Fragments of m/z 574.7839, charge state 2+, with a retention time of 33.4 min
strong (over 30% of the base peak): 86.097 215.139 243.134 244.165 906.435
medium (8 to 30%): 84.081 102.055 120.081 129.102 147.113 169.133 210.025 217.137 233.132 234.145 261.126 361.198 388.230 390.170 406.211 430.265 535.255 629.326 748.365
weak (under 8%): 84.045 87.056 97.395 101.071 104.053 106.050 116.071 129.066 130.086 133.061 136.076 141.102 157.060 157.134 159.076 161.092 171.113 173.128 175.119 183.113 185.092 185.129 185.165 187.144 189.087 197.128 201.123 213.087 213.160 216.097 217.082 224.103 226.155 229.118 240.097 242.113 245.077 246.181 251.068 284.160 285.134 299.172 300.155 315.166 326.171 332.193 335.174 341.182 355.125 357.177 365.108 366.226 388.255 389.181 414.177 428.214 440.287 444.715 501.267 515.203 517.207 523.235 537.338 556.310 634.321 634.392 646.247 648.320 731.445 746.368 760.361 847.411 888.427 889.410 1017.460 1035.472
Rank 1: LEGTNVEAGMK 99%
Modifications: none
Molecular formula: C47H81N13O18S
Share of listed intensity explained: 51%
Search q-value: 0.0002
Neutral mass: 1147.553 Da
Stretches of unproven order: G9-M10
Ions assigned: y1 = 147.11 | y3 = 335.17 | y4 = 406.21 | y5 = 535.26 | y6 = 634.32 | y7 = 748.37 | y9 = 906.44 | y10 = 1035.47 | b2 = 243.13 | b3 = 300.16 | y1-H2O = 129.10 | y1-NH3 = 130.09 | y2-NH3 = 261.13 | y4-NH3 = 389.18 | y9-H2O = 888.43 | y9-NH3 = 889.41 | y9-H2O²⁺ = 444.72 | y10-H2O = 1017.46 | a2 = 215.14 | int AG-CO = 101.07 | int AG = 129.07 | int GT = 159.08 | int VE-CO = 201.12 | int TN = 216.10 | int VE = 229.12 | int TNV = 315.17 | int VEAG = 357.18 | E-H2O immonium = 84.05 | K-NH3 immonium = 84.08 | L/I immonium = 86.10 | N immonium = 87.06 | E immonium = 102.06 | M immonium = 104.05
Another precursor seems to contribute: M[Oxidation]IEMGAAADPK [z=2] - y2 = 244.17 | b3 = 390.17 | y5 = 501.27 | y7 = 629.33 | y8 = 760.36

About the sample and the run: The proteins had been digested by trypsin. Acquisition details: instrument Q Exactive, fragmentation HCD.